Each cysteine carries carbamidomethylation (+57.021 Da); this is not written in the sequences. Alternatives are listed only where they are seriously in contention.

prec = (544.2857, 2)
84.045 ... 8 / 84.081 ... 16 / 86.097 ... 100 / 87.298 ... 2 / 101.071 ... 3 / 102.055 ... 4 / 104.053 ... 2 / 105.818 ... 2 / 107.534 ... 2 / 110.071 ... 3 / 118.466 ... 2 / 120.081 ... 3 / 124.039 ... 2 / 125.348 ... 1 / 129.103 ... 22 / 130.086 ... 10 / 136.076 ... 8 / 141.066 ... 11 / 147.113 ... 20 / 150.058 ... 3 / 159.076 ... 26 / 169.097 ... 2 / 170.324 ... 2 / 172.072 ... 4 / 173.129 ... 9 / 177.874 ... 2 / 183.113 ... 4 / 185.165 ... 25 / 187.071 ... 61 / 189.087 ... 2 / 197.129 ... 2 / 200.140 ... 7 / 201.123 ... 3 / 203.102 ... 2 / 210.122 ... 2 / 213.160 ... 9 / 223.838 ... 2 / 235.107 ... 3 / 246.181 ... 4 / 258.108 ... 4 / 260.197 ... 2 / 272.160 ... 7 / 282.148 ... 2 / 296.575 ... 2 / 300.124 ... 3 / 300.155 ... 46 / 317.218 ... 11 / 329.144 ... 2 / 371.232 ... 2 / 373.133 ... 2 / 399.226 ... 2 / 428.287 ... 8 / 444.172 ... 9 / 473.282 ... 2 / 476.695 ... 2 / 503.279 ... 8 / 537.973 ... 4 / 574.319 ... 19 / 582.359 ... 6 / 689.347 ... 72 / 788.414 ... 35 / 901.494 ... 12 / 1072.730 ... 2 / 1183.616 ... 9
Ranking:
* GELVDAGEAVK (confidence 0.99)
Modifications: none; Bond coverage: 8 of 10; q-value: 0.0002; Taxon: Nematostella vectensis; Order not fixed by the main ion series: G1-E2, G7-E8
Explained peaks: 147.11 is y1; 246.18 is y2; 317.22 is y3; 503.28 is y5; 574.32 is y6; 689.35 is y7; 788.41 is y8; 901.49 is y9; 187.07 is b2; 300.16 is b3; 399.23 is b4; 129.10 is y1-H2O; 130.09 is y1-NH3; 282.15 is b3-H2O; 159.08 is a2; 272.16 is a3; 185.17 is int LV-CO; 213.16 is int LV; 258.11 is int AGE; 329.14 is int AGEA; 373.13 is int DAGE; 84.05 is imm. E-H2O; 84.08 is imm. K-NH3; 86.10 is imm. L/I; 102.06 is imm. E

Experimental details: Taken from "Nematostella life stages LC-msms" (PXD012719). Organism of origin: Nematostella vectensis. Proteolytic enzyme: trypsin. Analysis was carried out on Q Exactive. Fragments with a clear isotope pattern were recalculated as singly charged ions.